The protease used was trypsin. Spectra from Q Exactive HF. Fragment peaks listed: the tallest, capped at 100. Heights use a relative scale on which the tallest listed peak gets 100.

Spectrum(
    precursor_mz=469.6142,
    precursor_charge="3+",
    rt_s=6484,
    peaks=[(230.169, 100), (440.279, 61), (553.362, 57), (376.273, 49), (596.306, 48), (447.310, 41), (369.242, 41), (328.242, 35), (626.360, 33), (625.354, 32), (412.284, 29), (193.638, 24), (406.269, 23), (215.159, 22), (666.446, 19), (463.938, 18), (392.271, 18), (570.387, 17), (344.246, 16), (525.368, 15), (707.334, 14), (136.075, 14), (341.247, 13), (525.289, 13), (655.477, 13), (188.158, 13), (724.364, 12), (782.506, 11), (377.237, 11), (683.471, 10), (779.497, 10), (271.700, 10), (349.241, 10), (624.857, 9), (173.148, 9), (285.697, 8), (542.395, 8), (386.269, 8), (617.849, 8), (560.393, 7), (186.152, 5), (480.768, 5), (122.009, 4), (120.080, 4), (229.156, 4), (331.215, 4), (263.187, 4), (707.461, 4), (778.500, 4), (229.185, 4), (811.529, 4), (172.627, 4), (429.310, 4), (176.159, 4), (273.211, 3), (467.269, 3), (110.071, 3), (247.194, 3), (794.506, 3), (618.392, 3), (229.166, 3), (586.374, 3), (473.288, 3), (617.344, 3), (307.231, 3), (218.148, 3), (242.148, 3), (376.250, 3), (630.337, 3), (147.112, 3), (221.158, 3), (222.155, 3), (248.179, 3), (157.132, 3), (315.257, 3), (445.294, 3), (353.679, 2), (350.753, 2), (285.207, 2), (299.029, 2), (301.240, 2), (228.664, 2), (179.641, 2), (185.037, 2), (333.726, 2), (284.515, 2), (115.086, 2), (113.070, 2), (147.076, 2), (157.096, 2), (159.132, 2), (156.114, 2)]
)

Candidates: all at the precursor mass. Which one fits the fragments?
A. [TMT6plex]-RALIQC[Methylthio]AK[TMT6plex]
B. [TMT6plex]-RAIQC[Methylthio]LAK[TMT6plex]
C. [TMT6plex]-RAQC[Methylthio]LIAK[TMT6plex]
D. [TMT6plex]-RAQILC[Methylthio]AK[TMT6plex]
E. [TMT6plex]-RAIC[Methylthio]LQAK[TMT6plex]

A
Compare the matched b and y ions: 13 for A, 9 for B, 7 for C, 9 for D and 8 for E.

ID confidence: 99%
Assigned peaks: 376.273 = y1; 447.310 = y2; 596.306 = y3; 724.364 = y4; 386.269 = b1; 193.638 = b1++; 229.156 = b2++; 570.387 = b3; 285.697 = b3++; 683.471 = b4; 811.529 = b5; 406.269 = b5++; 480.768 = b6++; 707.334 = y4-NH3; 440.279 = b2-NH3; 553.362 = b3-NH3; 666.446 = b4-NH3; 333.726 = b4-NH3++; 794.506 = b5-NH3; 429.310 = a2; 542.395 = a3; 655.477 = a4; 463.938 = precursor-NH3+++; 242.148 = int(IQ); 230.169 = intact tag